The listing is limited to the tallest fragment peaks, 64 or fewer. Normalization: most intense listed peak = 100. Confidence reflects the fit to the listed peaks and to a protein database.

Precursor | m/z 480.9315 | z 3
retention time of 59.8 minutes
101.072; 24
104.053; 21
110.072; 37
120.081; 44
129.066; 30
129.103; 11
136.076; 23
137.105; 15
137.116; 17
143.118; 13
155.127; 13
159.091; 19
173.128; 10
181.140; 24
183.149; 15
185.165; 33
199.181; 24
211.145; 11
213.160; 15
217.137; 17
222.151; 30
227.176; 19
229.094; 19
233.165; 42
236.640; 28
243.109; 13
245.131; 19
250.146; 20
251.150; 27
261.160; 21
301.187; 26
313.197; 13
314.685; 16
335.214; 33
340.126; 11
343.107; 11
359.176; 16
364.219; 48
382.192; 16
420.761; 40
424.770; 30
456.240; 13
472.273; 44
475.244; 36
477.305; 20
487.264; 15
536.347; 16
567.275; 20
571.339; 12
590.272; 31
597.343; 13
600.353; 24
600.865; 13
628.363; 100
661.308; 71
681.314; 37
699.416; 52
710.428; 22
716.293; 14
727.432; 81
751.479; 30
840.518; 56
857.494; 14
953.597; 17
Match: AGNNMLLVGVHGPR[+6.0201], almost certain
Formula: C55[13C]6H103N21O17S; Monoisotopic mass: 1439.7763 Da; Precursor error: -2.5 ppm; Share of listed intensity explained: 40%; Bonds covered: 10 of 13; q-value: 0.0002; Protein's organism: Homo sapiens; Stretches of unproven order: A1-G2, N4-M5, G12-P13
What each peak is: 101.07 (a2), 104.05 (Imm-M), 110.07 (Imm-H), 129.07 (b2), 181.14 (y1), 236.64 (y4(2+)), 243.11 (b3), 314.69 (y6(2+)), 335.21 (y3), 340.13 (b4-17), 359.18 (internal-NML), 364.22 (y7(2+)), 420.76 (y8(2+)), 472.27 (y4), 477.31 (y9(2+)), 571.34 (y5), 628.36 (y6), 727.43 (y7), 840.52 (y8), 953.60 (y9)

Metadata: The sample was sourced from Homo sapiens. Recorded for this sample: strain: SNU-1; material: cells; health: stomach cancer; fraction: fraction 7. The peptides result from digestion with trypsin. Instrument used: Q Exactive. Fragmentation used: HCD.